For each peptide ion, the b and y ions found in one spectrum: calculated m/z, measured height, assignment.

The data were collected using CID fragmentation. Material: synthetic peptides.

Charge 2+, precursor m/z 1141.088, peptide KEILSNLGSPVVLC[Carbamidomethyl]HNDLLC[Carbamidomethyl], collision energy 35
m/z 371.2289 intensidad 2 "b3"
m/z 405.2166 intensidad 1 "y3"
m/z 484.3130 intensidad 4 "b4"
m/z 520.2436 intensidad 1 "y4"
m/z 520.2928 intensidad 1 "b10^2"
m/z 571.3450 intensidad 2 "b5"
m/z 619.3611 intensidad 1 "b12^2"
m/z 634.2865 intensidad 2 "y5"
m/z 670.3285 intensidad 1 "y11^2"
m/z 685.3879 intensidad 4 "b6"
m/z 742.3552 intensidad 1 "y13^2"
m/z 771.3454 intensidad 9 "y6"
m/z 798.4720 intensidad 11 "b7"
m/z 824.4480 intensidad 2 "b15^2"
m/z 855.4935 intensidad 6 "b8"
m/z 881.4694 intensidad 7 "b16^2"
m/z 931.3760 intensidad 18 "y7"
m/z 938.9829 intensidad 29 "b17^2"
m/z 942.5255 intensidad 22 "b9"
m/z 955.9768 intensidad 1 "y17^2"
m/z 995.5250 intensidad 33 "b18^2"
m/z 1012.5188 intensidad 4 "y18^2"
m/z 1039.5782 intensidad 2 "b10"
m/z 1044.4601 intensidad 33 "y8"
m/z 1052.0670 intensidad 100 "b19^2"
m/z 1143.5286 intensidad 2 "y9"
m/z 1237.7151 intensidad 23 "b12"
m/z 1242.5969 intensidad 2 "y10"
m/z 1339.6497 intensidad 38 "y11"
m/z 1350.7991 intensidad 20 "b13"
m/z 1426.6818 intensidad 12 "y12"
m/z 1483.7032 intensidad 29 "y13"
m/z 1510.8298 intensidad 7 "b14"
m/z 1596.7872 intensidad 8 "y14"
m/z 1647.8887 intensidad 6 "b15"
m/z 1710.8302 intensidad 5 "y15"
m/z 1761.9316 intensidad 1 "b16"
m/z 1797.8622 intensidad 8 "y16"
m/z 1876.9586 intensidad 3 "b17"
m/z 1910.9463 intensidad 4 "y17"
m/z 1990.0426 intensidad 1 "b18"

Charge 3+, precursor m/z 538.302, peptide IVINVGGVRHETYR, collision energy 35
m/z 169.5948 intensidad 1 "y2^2"
m/z 175.1190 intensidad 3 "y1"
m/z 213.1598 intensidad 75 "b2"
m/z 220.1186 intensidad 1 "y3^2"
m/z 284.6399 intensidad 1 "y4^2"
m/z 326.2438 intensidad 9 "b3"
m/z 338.1823 intensidad 2 "y2"
m/z 353.1694 intensidad 3 "y5^2"
m/z 431.2199 intensidad 8 "y6^2"
m/z 439.2299 intensidad 13 "y3"
m/z 440.2867 intensidad 12 "b4"
m/z 454.7874 intensidad 2 "b9^2"
m/z 480.7541 intensidad 3 "y7^2"
m/z 509.2649 intensidad 19 "y8^2"
m/z 523.3169 intensidad 12 "b10^2"
m/z 539.3552 intensidad 1 "b5"
m/z 568.2725 intensidad 4 "y4"
m/z 587.3098 intensidad 28 "y10^2"
m/z 587.8382 intensidad 36 "b11^2"
m/z 596.3766 intensidad 2 "b6"
m/z 638.3621 intensidad 1 "b12^2"
m/z 644.3312 intensidad 99 "y11^2"
m/z 653.3981 intensidad 1 "b7"
m/z 700.8733 intensidad 14 "y12^2"
m/z 705.3315 intensidad 12 "y5"
m/z 750.4075 intensidad 100 "y13^2"
m/z 752.4665 intensidad 2 "b8"
m/z 861.4326 intensidad 1 "y6"
m/z 908.5676 intensidad 1 "b9"
m/z 960.5010 intensidad 1 "y7"
m/z 1017.5225 intensidad 1 "y8"
m/z 1045.6265 intensidad 1 "b10"
m/z 1173.6123 intensidad 1 "y10"

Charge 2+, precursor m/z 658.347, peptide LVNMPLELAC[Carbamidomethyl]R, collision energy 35
m/z 213.1598 intensidad 4 "b2"
m/z 327.2027 intensidad 23 "b3"
m/z 335.1496 intensidad 4 "y2"
m/z 381.2024 intensidad 2 "y6^2"
m/z 406.1867 intensidad 8 "y3"
m/z 458.2432 intensidad 15 "b4"
m/z 495.2490 intensidad 2 "y8^2"
m/z 519.2708 intensidad 8 "y4"
m/z 552.2704 intensidad 18 "y9^2"
m/z 555.2960 intensidad 2 "b5"
m/z 601.8046 intensidad 4 "y10^2"
m/z 668.3800 intensidad 1 "b6"
m/z 761.3975 intensidad 3 "y6"
m/z 797.4226 intensidad 4 "b7"
m/z 858.4502 intensidad 100 "y7"
m/z 910.5067 intensidad 4 "b8"
m/z 981.5438 intensidad 2 "b9"
m/z 989.4907 intensidad 14 "y8"
m/z 1103.5336 intensidad 24 "y9"
m/z 1141.5745 intensidad 2 "b10"
m/z 1202.6021 intensidad 1 "y10"

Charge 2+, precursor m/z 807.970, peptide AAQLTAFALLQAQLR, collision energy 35
m/z 271.1401 intensidad 1 "b3"
m/z 288.2030 intensidad 12 "y2"
m/z 384.2242 intensidad 1 "b4"
m/z 416.2616 intensidad 37 "y3"
m/z 421.2664 intensidad 1 "y7^2"
m/z 485.2718 intensidad 4 "b5"
m/z 487.2987 intensidad 81 "y4"
m/z 530.3191 intensidad 1 "y9^2"
m/z 556.3090 intensidad 9 "b6"
m/z 615.3573 intensidad 85 "y5"
m/z 616.3615 intensidad 18 "y11^2"
m/z 672.9036 intensidad 6 "y12^2"
m/z 703.3774 intensidad 16 "b7"
m/z 728.4413 intensidad 48 "y6"
m/z 772.4514 intensidad 6 "y14^2"
m/z 774.4145 intensidad 27 "b8"
m/z 841.5254 intensidad 32 "y7"
m/z 887.4985 intensidad 48 "b9"
m/z 912.5625 intensidad 27 "y8"
m/z 1000.5826 intensidad 100 "b10"
m/z 1059.6310 intensidad 27 "y9"
m/z 1128.6411 intensidad 42 "b11"
m/z 1130.6681 intensidad 14 "y10"
m/z 1199.6783 intensidad 60 "b12"
m/z 1231.7157 intensidad 8 "y11"
m/z 1327.7368 intensidad 28 "b13"
m/z 1344.7998 intensidad 3 "y12"
m/z 1440.8209 intensidad 24 "b14"

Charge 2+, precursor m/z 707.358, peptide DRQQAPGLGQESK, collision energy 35
m/z 234.1448 intensidad 8 "y2"
m/z 272.1353 intensidad 3 "b2"
m/z 331.1794 intensidad 1 "y6^2"
m/z 348.6748 intensidad 1 "b6^2"
m/z 359.6901 intensidad 1 "y7^2"
m/z 363.1874 intensidad 3 "y3"
m/z 377.1855 intensidad 1 "b7^2"
m/z 400.1939 intensidad 2 "b3"
m/z 408.2165 intensidad 1 "y8^2"
m/z 433.7276 intensidad 1 "b8^2"
m/z 443.7351 intensidad 1 "y9^2"
m/z 462.2383 intensidad 1 "b9^2"
m/z 491.2460 intensidad 2 "y4"
m/z 526.2676 intensidad 1 "b10^2"
m/z 528.2525 intensidad 13 "b4"
m/z 548.2675 intensidad 19 "y5"
m/z 599.2896 intensidad 65 "b5"
m/z 634.3049 intensidad 2 "b12^2"
m/z 649.8442 intensidad 100 "y12^2"
m/z 661.3515 intensidad 6 "y6"
m/z 696.3423 intensidad 3 "b6"
m/z 718.3730 intensidad 5 "y7"
m/z 753.3638 intensidad 6 "b7"
m/z 815.4258 intensidad 68 "y8"
m/z 866.4479 intensidad 24 "b8"
m/z 886.4629 intensidad 12 "y9"
m/z 923.4694 intensidad 8 "b9"
m/z 1014.5214 intensidad 1 "y10"
m/z 1051.5280 intensidad 12 "b10"
m/z 1142.5801 intensidad 2 "y11"
m/z 1180.5706 intensidad 26 "b11"
m/z 1267.6025 intensidad 7 "b12"

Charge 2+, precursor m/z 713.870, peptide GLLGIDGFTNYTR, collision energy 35
m/z 276.1666 intensidad 6 "y2"
m/z 284.1969 intensidad 5 "b3"
m/z 341.2183 intensidad 12 "b4"
m/z 401.1981 intensidad 1 "y6^2"
m/z 439.2299 intensidad 9 "y3"
m/z 454.3024 intensidad 25 "b5"
m/z 487.2223 intensidad 1 "y8^2"
m/z 543.7643 intensidad 1 "y9^2"
m/z 553.2729 intensidad 15 "y4"
m/z 569.3293 intensidad 16 "b6"
m/z 572.2751 intensidad 7 "y10^2"
m/z 626.3508 intensidad 10 "b7"
m/z 628.8171 intensidad 57 "y11^2"
m/z 654.3206 intensidad 31 "y5"
m/z 685.3591 intensidad 4 "y12^2"
m/z 773.4192 intensidad 12 "b8"
m/z 801.3890 intensidad 13 "y6"
m/z 858.4105 intensidad 50 "y7"
m/z 874.4669 intensidad 7 "b9"
m/z 973.4374 intensidad 100 "y8"
m/z 988.5098 intensidad 4 "b10"
m/z 1086.5215 intensidad 13 "y9"
m/z 1143.5430 intensidad 31 "y10"
m/z 1151.5731 intensidad 6 "b11"
m/z 1252.6208 intensidad 3 "b12"
m/z 1256.6270 intensidad 2 "y11"

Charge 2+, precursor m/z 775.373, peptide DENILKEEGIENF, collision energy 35
m/z 245.0768 intensidad 10 "b2"
m/z 280.1292 intensidad 18 "y2"
m/z 357.1951 intensidad 4 "b6^2"
m/z 359.1198 intensidad 21 "b3"
m/z 409.1718 intensidad 30 "y3"
m/z 472.2038 intensidad 37 "b4"
m/z 483.2324 intensidad 1 "y8^2"
m/z 486.2376 intensidad 1 "b8^2"
m/z 522.2559 intensidad 7 "y4"
m/z 571.2904 intensidad 13 "b10^2"
m/z 579.2773 intensidad 25 "y5"
m/z 585.2878 intensidad 35 "b5"
m/z 596.3164 intensidad 2 "y10^2"
m/z 635.8117 intensidad 8 "b11^2"
m/z 653.3379 intensidad 13 "y11^2"
m/z 708.3199 intensidad 17 "y6"
m/z 713.3828 intensidad 8 "b6"
m/z 717.8592 intensidad 23 "y12^2"
m/z 837.3625 intensidad 18 "y7"
m/z 842.4254 intensidad 14 "b7"
m/z 965.4575 intensidad 47 "y8"
m/z 971.4680 intensidad 60 "b8"
m/z 1028.4895 intensidad 17 "b9"
m/z 1078.5415 intensidad 51 "y9"
m/z 1141.5735 intensidad 100 "b10"
m/z 1191.6256 intensidad 6 "y10"
m/z 1270.6161 intensidad 49 "b11"
m/z 1305.6685 intensidad 2 "y11"
m/z 1384.6591 intensidad 2 "b12"
m/z 1434.7111 intensidad 1 "y12"

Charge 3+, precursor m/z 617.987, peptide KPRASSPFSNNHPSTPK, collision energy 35
m/z 216.6263 intensidad 2 "y4^2"
m/z 226.1550 intensidad 12 "b2"
m/z 227.1503 intensidad 5 "b4^2"
m/z 244.1656 intensidad 22 "y2"
m/z 265.1526 intensidad 2 "y5^2"
m/z 314.1823 intensidad 4 "b6^2"
m/z 333.6821 intensidad 4 "y6^2"
m/z 345.2133 intensidad 12 "y3"
m/z 362.7086 intensidad 18 "b7^2"
m/z 382.2561 intensidad 3 "b3"
m/z 390.7036 intensidad 9 "y7^2"
m/z 432.2453 intensidad 9 "y4"
m/z 436.2429 intensidad 22 "b8^2"
m/z 447.7250 intensidad 11 "y8^2"
m/z 453.2932 intensidad 11 "b4"
m/z 479.7589 intensidad 16 "b9^2"
m/z 491.2411 intensidad 20 "y9^2"
m/z 529.2980 intensidad 77 "y5"
m/z 536.7803 intensidad 20 "b10^2"
m/z 540.3253 intensidad 16 "b5"
m/z 564.7753 intensidad 96 "y10^2"
m/z 593.8018 intensidad 54 "b11^2"
m/z 613.3016 intensidad 1 "y11^2"
m/z 627.3573 intensidad 8 "b6"
m/z 662.3312 intensidad 100 "b12^2"
m/z 666.3569 intensidad 22 "y6"
m/z 710.8577 intensidad 14 "b13^2"
m/z 724.4100 intensidad 8 "b7"
m/z 735.8522 intensidad 6 "y14^2"
m/z 754.3737 intensidad 23 "b14^2"
m/z 780.3999 intensidad 21 "y7"
m/z 804.8975 intensidad 65 "b15^2"
m/z 813.9028 intensidad 14 "y15^2"
m/z 862.4291 intensidad 45 "y16^2"
m/z 871.4785 intensidad 16 "b8"
m/z 894.4428 intensidad 8 "y8"
m/z 958.5105 intensidad 6 "b9"
m/z 981.4749 intensidad 14 "y9"
m/z 1072.5535 intensidad 5 "b10"
m/z 1186.5963 intensidad 6 "b11"
m/z 1225.5961 intensidad 1 "y11"
m/z 1323.6553 intensidad 1 "b12"